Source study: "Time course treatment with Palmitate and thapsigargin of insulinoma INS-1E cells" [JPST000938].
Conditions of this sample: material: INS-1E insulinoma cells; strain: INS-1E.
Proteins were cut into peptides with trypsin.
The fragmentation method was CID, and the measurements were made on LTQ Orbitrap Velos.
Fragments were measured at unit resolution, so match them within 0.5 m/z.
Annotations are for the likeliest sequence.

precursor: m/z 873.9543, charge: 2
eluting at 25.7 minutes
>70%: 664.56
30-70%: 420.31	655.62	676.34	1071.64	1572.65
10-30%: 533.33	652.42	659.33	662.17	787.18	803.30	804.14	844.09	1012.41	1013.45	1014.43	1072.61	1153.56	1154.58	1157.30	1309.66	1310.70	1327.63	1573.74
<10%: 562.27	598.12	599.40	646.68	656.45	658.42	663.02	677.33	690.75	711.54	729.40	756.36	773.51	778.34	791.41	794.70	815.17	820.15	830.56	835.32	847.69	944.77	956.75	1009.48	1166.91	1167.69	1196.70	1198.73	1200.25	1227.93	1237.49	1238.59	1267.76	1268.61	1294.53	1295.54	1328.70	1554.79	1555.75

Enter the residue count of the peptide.
13 residues long.

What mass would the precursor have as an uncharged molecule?
1745.894 Da, the result of (m/z minus 1.00728) times 2.

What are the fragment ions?
m/z 562.27: y5
m/z 676.34: y6
m/z 791.41: y7
m/z 1327.63: y12
m/z 664.56: y12++
m/z 420.31: b1
m/z 533.33: b2
m/z 1071.64: b7
m/z 729.40: b11++
m/z 1572.65: b12
m/z 787.18: b12++
m/z 659.33: y6-NH3
m/z 1196.70: y11-H2O
m/z 1309.66: y12-H2O
m/z 655.62: y12-H2O++
m/z 1167.69: b8-H2O
m/z 1554.79: b12-H2O
m/z 1555.75: b12-NH3
m/z 677.33: y6 iso1
m/z 1072.61: b7 iso1
m/z 1328.70: y12 iso1
m/z 1573.74: b12 iso1

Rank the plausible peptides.
1. [iTRAQ8plex]-DLPLGRDNGQSDR [0.99]